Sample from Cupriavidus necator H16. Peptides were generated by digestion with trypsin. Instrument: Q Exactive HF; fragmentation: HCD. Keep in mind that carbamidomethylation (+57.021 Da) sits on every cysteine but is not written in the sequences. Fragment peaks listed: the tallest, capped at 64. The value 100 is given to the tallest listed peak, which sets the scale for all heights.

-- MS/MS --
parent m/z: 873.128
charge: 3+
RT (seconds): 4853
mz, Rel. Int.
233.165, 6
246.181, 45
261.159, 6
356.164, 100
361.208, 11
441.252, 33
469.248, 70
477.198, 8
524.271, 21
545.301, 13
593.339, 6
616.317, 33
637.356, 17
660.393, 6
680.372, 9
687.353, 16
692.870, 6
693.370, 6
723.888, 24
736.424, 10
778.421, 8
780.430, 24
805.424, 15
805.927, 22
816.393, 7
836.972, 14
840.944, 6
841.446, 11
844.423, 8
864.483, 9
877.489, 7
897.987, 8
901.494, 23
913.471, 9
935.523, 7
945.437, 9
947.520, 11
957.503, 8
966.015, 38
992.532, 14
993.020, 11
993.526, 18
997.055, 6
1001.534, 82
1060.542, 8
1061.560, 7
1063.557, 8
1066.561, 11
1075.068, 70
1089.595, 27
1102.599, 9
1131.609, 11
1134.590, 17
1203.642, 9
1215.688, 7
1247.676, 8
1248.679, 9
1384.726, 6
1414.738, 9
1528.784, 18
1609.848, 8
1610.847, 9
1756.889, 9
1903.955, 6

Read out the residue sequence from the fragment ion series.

Precursor m/z = 873.128, charge = 3+, neutral mass = 2616.362 Da.

From the C-terminus, the y series, with water plus one proton (19.018) as its origin:
y2 246.181: +227.163 = a gap, perhaps K + V
y3 361.208: +115.027 = D
y4 524.271: +163.063 = Y
y5 637.356: +113.085 = L/I
y6 736.424: +99.068 = V
y7 864.483: +128.059 = Q
y8 935.523: +71.040 = A
y9 992.532: +57.009 = G
y10 1089.595: +97.063 = P
y11 1203.642: +114.047 = N
Intact peptide (MH+) less the final y ion: 1413.73 = unidentified residues

b series, reading in from the N-terminus, initial value a proton (1.007):
b ion 356.164: +355.157 = unidentified residues
b ion 469.248: +113.084 = L/I
b ion 616.317: +147.069 = F
b ion 687.353: +71.036 = A
b ion 816.393: +129.040 = E
b ion 945.437: +129.044 = E
b ion 1414.738: +469.301 = unidentified residues
b ion 1528.784: +114.046 = N

Combined: {355.157}LFAEE{469.301}NPGAQVLYD{227.163}. These steps give only the mass of each gap. L = Leu or Ile.

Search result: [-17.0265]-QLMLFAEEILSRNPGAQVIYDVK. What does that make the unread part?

Gap 355.157 -> [-17.0265]-QLM (355.157)
Gap 469.301 -> ILSR (469.301)
Gap 227.163 -> VK (227.163)
Whole peptide: calculated 2616.362 Da, measured 2616.362.

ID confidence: 0.99
Peak identities: y2 = 246.18; y3 = 361.21; y4 = 524.27; y5 = 637.36; y6 = 736.42; y7 = 864.48; y8 = 935.52; y9 = 992.53; y10 = 1089.60; y10^2 = 545.30; y11 = 1203.64; y12^2 = 680.37; y13^2 = 723.89; y14^2 = 780.43; y15^2 = 836.97; y16^2 = 901.49; y17^2 = 966.02; y18^2 = 1001.53; y19^2 = 1075.07; y20^2 = 1131.61; b3 = 356.16; b4 = 469.25; b5 = 616.32; b6 = 687.35; b7 = 816.39; b8 = 945.44; b12 = 1414.74; b13 = 1528.78; y17-NH3^2 = 957.50; y18-NH3^2 = 993.02; y19-NH3^2 = 1066.56; a4 = 441.25; int LF-CO = 233.17; int LF = 261.16; int FAEE = 477.20; y18-NH3^2+i = 993.53